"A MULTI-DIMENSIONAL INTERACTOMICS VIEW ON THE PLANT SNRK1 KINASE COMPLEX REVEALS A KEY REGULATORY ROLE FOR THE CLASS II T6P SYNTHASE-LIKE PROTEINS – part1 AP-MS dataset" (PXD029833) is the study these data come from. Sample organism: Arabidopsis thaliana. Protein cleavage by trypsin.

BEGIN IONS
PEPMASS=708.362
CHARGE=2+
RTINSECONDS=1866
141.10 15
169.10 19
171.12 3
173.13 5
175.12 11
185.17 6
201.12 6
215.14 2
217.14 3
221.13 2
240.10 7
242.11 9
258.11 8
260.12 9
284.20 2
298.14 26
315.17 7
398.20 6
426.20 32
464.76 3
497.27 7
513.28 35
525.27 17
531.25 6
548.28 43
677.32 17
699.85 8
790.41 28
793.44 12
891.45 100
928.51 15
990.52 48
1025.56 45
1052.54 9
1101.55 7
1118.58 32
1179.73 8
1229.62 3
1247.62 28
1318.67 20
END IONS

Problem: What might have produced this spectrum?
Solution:
- PAEQVTLEPFER (near certain)

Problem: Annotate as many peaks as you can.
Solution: a2 (141.10) | b2 (169.10) | int VT-28 (173.13) | y1 (175.12) | int VT (201.12) | int TL (215.14) | int EQ-18 (240.10) | int EQ (258.11) | b3 (298.14) | a4 (398.20) | b4 (426.20) | a5 (497.27) | b5 (525.27) | y4-17 (531.25) | y4 (548.28) | y5 (677.32) | prec-17^2 (699.85) | y6 (790.41) | y7 (891.45) | y8 (990.52) | y9-17 (1101.55) | y9 (1118.58) | y10-18 (1229.62) | y10 (1247.62) | y11 (1318.67)

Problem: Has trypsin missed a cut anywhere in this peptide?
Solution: Zero missed sites.

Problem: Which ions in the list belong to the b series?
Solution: b2, b3, b4 and b5.

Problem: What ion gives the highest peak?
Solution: The identity of the m/z 891.45 peak is y7: the last 7 residues (TLEPFER), charge 1+.

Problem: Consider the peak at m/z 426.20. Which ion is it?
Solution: It is b4 at m/z 426.20: the first 4 residues (PAEQ), charge 1+.